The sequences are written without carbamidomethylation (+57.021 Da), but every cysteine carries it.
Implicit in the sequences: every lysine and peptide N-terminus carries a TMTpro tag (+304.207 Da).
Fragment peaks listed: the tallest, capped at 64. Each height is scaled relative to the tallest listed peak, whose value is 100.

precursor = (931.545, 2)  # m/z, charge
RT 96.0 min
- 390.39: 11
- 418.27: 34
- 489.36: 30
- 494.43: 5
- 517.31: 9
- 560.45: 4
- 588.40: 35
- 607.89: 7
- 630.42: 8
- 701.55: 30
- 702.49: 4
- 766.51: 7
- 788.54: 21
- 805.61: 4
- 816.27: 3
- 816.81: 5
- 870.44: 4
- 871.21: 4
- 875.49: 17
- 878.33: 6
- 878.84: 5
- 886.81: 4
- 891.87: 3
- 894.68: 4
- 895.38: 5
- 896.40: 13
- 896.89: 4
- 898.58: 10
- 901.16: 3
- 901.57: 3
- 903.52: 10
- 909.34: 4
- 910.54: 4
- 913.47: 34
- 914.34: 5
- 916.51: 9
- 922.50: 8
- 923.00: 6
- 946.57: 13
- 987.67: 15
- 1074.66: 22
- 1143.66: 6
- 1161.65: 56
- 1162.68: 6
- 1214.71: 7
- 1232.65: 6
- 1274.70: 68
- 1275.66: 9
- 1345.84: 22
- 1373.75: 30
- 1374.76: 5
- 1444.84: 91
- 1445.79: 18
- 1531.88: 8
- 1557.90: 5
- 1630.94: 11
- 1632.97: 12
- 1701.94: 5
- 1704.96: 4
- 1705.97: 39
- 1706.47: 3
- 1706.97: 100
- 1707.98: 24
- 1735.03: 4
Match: IAVLSQASSALWVGR [confident]
Molecular formula: C78[13C]7H141N21[15N]2O23
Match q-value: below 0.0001
Protein match: Uncharacterized protein (KY5_6409c, A0A291QIS1)
Position in protein: 236-250
Taxon: Streptomyces formicae
Peak annotations: 390.39 -> a1, 418.27 -> b1, 489.36 -> b2, 517.31 -> y4, 560.45 -> a3, 588.40 -> b3, 630.42 -> y5, 701.55 -> b4, 702.49 -> b4 isotope, 788.54 -> b5 or y7, 875.49 -> y8, 898.58 -> b6-H2O, 916.51 -> b6, 922.50 -> precursor-H2O^2, 946.57 -> y9, 987.67 -> b7, 1074.66 -> b8 or y10, 1161.65 -> y11, 1162.68 -> y11 isotope, 1214.71 -> b10-H2O, 1232.65 -> b10, 1274.70 -> y12, 1275.66 -> y12 isotope, 1345.84 -> b11, 1373.75 -> y13, 1374.76 -> y13 isotope, 1444.84 -> y14, 1445.79 -> y14 isotope, 1531.88 -> b12, 1630.94 -> b13

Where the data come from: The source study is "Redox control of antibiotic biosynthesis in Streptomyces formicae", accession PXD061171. The sample is from Streptomyces formicae. Sample details: material: whole-cell biomass; medium: SFM agar; time: 5 days growth. Enzymatic digestion was performed using trypsin. Peptides were fragmented with CID and the spectra were recorded on Orbitrap Eclipse. Fragment tolerance: 0.5 m/z.